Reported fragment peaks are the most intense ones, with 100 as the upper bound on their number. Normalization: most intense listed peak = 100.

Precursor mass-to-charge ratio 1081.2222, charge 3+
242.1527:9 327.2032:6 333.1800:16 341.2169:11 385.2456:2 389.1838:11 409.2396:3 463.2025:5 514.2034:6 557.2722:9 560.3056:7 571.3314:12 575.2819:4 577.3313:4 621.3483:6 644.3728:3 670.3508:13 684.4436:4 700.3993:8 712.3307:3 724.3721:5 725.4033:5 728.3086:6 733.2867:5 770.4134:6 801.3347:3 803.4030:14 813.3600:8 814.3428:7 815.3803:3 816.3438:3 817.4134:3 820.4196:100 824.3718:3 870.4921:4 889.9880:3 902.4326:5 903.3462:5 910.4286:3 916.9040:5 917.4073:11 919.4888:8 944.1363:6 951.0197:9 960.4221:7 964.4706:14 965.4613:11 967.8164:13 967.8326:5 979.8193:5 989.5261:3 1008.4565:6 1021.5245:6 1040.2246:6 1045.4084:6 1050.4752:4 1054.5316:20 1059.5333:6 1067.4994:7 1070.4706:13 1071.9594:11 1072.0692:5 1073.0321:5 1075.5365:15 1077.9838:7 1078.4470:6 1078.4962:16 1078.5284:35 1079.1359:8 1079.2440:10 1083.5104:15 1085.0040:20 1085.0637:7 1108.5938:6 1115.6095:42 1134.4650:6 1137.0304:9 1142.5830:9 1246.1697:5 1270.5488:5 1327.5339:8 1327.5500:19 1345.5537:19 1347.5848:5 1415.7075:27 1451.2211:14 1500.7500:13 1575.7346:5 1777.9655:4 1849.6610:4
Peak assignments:
  700.3993 y6
  870.4921 y8 +GI
  725.4033 y13²⁺
  1415.7075 y24²⁺
  1451.2211 y25²⁺ +A
  967.8164 y25³⁺
  1500.7500 y26²⁺ +V
  242.1527 b2 +LQ
  341.2169 b3 +V
  965.4613 b16²⁺
  1137.0304 b19²⁺ +ITE
  1075.5365 prec-NH3³⁺
Match: LQVAPYNTFYSHLEEHITEVGIQPTINK 90%
PTMs: none | Calculated monoisotopic mass: 3240.6455 Da | Precursor error: -0.2 ppm | Bond coverage: 8 of 27 | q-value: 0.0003 | Neutral mass: 3240.645 Da | Residues whose order the peaks leave open: L1-Q2, P5-E15, I17-E19, G21-I22, Q23-K28

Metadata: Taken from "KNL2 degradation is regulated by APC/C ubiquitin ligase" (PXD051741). Sampled organism(s): Arabidopsis thaliana. Sample conditions: extract: IgG bead affinity purification, in-gel tryptic digest. Proteolysis: trypsin. Tandem mass spectra were obtained on maXis.